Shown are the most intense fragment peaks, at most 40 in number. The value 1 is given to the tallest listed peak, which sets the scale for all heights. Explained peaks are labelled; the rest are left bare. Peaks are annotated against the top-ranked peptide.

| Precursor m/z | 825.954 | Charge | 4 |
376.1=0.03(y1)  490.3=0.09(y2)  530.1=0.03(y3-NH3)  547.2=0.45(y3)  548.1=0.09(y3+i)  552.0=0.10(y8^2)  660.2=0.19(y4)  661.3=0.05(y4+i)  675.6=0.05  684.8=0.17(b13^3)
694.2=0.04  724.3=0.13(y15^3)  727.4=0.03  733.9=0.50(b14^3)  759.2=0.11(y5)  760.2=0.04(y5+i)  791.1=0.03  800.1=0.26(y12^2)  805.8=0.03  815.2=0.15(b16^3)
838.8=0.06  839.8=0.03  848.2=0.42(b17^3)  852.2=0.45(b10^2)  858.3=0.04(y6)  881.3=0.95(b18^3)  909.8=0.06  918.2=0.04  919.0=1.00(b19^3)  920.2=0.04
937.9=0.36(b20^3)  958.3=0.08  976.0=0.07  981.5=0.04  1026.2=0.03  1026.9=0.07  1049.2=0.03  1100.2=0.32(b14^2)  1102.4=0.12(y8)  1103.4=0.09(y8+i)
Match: [TMT6plex]-EFIYYADVK[TMT6plex]DPDHFPFVVLGNK[TMT6plex]
Chance of being right: 0.99
Chemical formula: C150[13C]12H237N30[15N]3O40; Calculated mass: 3299.7839 Da; Matched intensity: 89%; Cleavages seen: 10 of 21; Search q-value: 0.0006; Protein's organism: Mus musculus; Precursor neutral mass: 3299.787 Da

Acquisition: Sample source (organism): Mus musculus. Proteolytic enzyme: trypsin. The peptide ions were fragmented by CID. Low-resolution MS/MS; allow 0.5 m/z on fragment masses.